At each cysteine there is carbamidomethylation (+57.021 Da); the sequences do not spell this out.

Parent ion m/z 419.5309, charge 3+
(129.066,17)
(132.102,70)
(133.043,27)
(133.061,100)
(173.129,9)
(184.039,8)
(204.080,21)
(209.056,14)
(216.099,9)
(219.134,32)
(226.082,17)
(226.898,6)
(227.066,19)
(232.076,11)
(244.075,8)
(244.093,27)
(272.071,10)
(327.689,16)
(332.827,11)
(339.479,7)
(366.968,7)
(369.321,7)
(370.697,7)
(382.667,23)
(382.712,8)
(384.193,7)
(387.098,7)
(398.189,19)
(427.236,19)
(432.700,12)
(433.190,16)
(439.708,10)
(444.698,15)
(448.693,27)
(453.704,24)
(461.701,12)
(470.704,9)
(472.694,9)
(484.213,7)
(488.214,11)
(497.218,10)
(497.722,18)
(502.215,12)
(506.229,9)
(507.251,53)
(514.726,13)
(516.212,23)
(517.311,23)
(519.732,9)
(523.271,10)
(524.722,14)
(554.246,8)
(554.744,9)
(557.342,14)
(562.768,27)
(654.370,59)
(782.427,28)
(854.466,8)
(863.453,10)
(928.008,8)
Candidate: DQCAQHRAASL - secure
Calculated monoisotopic mass: 1255.5728 Da | Explained intensity: 50% | Bond coverage: 9 of 10 | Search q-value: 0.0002 | Source protein: Triple functional domain protein isoform X1 (LOC113504138, A0A7E5WN24) | Protein positions: 684-694 | Residues whose order the peaks leave open: D1-Q2
Fragment annotation:
| m/z | ion |
|---|---|
| 132.102 | y(1) |
| 133.043 | imm. C(cam) |
| 204.080 | int CA-CO |
| 216.099 | a(2) |
| 219.134 | y(2) |
| 226.082 | b(2)-H2O |
| 227.066 | b(2)-NH3 |
| 232.076 | int CA |
| 244.093 | b(2) |
| 327.689 | y(6)++ |
| 382.712 | y(7)-H2O++ |
| 387.098 | b(3)-NH3 |
| 427.236 | y(8)++ |
| 448.693 | b(7)++ |
| 484.213 | b(8)++ |
| 507.251 | y(9)++ |
| 517.311 | y(5) |
| 519.732 | b(9)++ |
| 554.246 | b(10)-H2O++ |
| 554.744 | b(10)-H2O++ 13C |
| 562.768 | y(10)-NH3++ |
| 654.370 | y(6) |
| 782.427 | y(7) |

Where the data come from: The biological material was derived from Trichoplusia ni. Conditions of this sample: strain: High Five cells; material: purified recombinant human UBR4/KCMF1/CALM1 complex with copurified insect proteins; extract: HisTrap affinity and size-exclusion purification. Digested with Asp-N. For these measurements the instrument was Orbitrap Exploris 480 and fragmentation was done by HCD.